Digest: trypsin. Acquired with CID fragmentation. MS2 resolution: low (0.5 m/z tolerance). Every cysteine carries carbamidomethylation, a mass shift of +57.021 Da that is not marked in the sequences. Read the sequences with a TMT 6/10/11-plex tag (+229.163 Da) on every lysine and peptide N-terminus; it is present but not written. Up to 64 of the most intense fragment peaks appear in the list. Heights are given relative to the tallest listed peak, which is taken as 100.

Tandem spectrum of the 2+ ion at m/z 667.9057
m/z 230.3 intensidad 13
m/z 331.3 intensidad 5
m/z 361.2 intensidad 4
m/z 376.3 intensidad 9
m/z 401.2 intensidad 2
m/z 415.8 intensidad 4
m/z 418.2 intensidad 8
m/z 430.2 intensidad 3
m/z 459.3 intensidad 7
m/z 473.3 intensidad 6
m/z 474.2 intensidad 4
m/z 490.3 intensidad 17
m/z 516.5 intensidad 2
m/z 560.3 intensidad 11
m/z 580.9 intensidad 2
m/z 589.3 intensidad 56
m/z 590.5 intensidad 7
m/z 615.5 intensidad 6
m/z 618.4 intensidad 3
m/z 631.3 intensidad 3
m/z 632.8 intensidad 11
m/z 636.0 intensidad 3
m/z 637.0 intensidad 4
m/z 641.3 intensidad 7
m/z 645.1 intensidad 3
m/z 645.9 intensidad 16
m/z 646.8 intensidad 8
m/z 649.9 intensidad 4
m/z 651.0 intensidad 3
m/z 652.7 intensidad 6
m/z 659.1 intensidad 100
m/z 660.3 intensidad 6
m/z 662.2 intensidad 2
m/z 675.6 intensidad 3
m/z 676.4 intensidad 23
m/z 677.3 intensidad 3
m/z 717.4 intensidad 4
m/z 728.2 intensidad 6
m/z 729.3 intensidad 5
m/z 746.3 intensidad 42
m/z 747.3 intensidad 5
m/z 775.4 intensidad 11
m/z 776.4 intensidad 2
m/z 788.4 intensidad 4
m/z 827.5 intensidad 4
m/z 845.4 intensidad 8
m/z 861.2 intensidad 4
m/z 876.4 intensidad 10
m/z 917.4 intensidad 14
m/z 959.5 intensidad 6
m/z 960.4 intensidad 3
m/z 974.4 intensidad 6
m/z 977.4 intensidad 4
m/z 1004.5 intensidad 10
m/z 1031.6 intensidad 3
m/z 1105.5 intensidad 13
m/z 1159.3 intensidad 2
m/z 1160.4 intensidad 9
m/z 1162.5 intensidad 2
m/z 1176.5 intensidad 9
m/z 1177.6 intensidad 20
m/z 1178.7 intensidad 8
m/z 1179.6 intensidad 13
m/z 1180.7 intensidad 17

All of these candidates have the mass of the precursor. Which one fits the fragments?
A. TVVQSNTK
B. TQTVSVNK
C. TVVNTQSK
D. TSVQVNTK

Answer: B
For the b and y ions, the match counts are 5 for A, 14 for B, 5 for C and 8 for D.

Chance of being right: 0.99
Peak assignments: 376.3: y1+ | 459.3: b2+ | 473.3: y2-NH3+ | 490.3: y2+ | 560.3: b3+ | 589.3: y3+ | 590.5: y3+ M+1 | 631.3: a4+ | 641.3: b4-H2O+ | 659.1: precursor-H2O++ | 676.4: y4+ | 677.3: y4+ M+1 | 728.2: b5-H2O+ | 746.3: b5+ | 747.3: b5+ M+1 | 775.4: y5+ | 776.4: y5+ M+1 | 827.5: b6-H2O+ | 845.4: b6+ | 876.4: y6+ | 959.5: b7+ | 960.4: b7+ M+1 | 1004.5: y7+